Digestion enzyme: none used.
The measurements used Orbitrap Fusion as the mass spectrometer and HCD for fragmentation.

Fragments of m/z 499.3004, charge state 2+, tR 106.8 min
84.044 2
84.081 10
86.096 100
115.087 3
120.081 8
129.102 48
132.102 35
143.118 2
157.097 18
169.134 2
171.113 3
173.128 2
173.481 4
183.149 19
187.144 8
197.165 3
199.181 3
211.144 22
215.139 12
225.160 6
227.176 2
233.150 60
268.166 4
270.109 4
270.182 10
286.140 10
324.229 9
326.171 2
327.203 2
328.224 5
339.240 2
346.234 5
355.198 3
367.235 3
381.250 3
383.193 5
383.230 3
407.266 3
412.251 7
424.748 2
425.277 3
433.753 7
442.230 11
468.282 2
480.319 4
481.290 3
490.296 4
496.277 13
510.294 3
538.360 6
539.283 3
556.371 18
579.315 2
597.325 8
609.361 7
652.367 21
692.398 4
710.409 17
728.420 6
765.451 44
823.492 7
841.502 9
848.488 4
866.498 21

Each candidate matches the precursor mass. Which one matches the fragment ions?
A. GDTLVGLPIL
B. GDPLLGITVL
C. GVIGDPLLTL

C fits best. b and y ion matches: 2 for A, 5 for B and 14 for C.

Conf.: secure, 99%
Peak identities: {"imm. L/I": 86.10, "a2": 129.10, "y1": 132.10, "IG-CO internal": 143.12, "b2": 157.10, "IG internal": 171.11, "PL-CO internal": 183.15, "LL-CO internal": 199.18, "PL internal": 211.14, "y2-H2O": 215.14, "LL internal": 227.18, "y2": 233.15, "GDP internal": 270.11, "b3": 270.18, "IGD internal": 286.14, "PLL internal": 324.23, "DPL internal": 326.17, "b4": 327.20, "y3-H2O": 328.22, "y3": 346.23, "IGDP internal": 383.19, "PLLT internal": 425.28, "b5": 442.23, "parent-H2O^2": 490.30, "y5-H2O": 538.36, "b6": 539.28, "y5": 556.37, "b7": 652.37, "y7-H2O": 710.41, "y7": 728.42, "b8": 765.45, "y8-H2O": 823.49, "y8": 841.50, "b9-H2O": 848.49, "b9": 866.50}